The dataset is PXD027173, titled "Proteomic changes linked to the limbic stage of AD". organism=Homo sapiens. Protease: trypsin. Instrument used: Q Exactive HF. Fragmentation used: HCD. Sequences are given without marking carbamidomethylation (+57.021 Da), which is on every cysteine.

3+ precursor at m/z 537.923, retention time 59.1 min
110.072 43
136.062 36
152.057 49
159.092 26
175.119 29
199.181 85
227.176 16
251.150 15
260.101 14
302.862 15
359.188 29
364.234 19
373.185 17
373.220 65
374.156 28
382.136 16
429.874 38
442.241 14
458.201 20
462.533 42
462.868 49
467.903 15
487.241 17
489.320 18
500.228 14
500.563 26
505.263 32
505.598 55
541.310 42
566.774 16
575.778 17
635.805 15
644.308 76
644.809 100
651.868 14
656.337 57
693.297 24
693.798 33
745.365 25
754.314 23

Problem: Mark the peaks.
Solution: y1+ at 175.119, y3+ at 373.220, y6+ at 754.314, y11++ at 693.297, y11+++ at 462.533, y12+++ at 500.228, b2+ at 227.176, b3+ at 364.234, b6+ at 745.365, b6++ at 373.185, b8++ at 487.241, y4-H3PO4+ at 442.241, y5-H3PO4+ at 541.310, y6-H3PO4+ at 656.337, y10-H3PO4++ at 575.778, y11-H3PO4++ at 644.308, a2+ at 199.181, p-H3PO4+++ at 505.263, int(LH) at 251.150, int(HED) at 382.136, imm(H) at 110.072, y11+++ isotope at 462.868, p-H3PO4+++ isotope at 505.598, y11-H3PO4++ isotope at 644.809, y11++ isotope at 693.798

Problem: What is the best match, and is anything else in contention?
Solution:
1. LLHEDHLDVS[Phospho]PTR, 99%